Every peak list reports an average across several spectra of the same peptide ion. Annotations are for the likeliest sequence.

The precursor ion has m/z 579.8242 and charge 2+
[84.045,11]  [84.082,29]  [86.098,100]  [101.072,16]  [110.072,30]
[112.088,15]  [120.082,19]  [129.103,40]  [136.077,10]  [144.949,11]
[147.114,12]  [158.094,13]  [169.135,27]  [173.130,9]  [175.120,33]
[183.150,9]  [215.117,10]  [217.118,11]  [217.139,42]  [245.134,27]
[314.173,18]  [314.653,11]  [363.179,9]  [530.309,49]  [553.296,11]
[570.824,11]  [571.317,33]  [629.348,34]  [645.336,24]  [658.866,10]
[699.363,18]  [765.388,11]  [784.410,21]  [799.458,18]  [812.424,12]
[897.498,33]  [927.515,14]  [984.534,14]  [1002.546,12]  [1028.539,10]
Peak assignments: y(1) +R at 175.120, y(5) at 530.309, y(6) +D at 645.336, b(2) +LM at 245.134, b(5) +IRD at 629.348, b(7) +GI at 799.458, b(8) +Q at 927.515, b(9) +G at 984.534, y(1)-17 at 158.094, y(2)-17 at 215.117, y(7)-17 at 784.410, y(8)-17 at 897.498, y(9)-17 at 1028.539, a(2) at 217.139, precursor-18(2+) at 570.824, precursor-17(2+) at 571.317, imm. Q-17 at 84.045, imm. L/I at 86.098, imm. Q at 101.072, imm. R-17 at 112.088
Ranked matches: {"LMIRDGIQGR": 0.99}
Modified residues: none
Elemental formula: C48H87N17O14S
Calculated monoisotopic mass: 1157.6339 Da
Matched intensity: 62%
Cleavages seen: 6 of 9

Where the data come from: Sample origin: Escherichia coli. Dissociation method: HCD.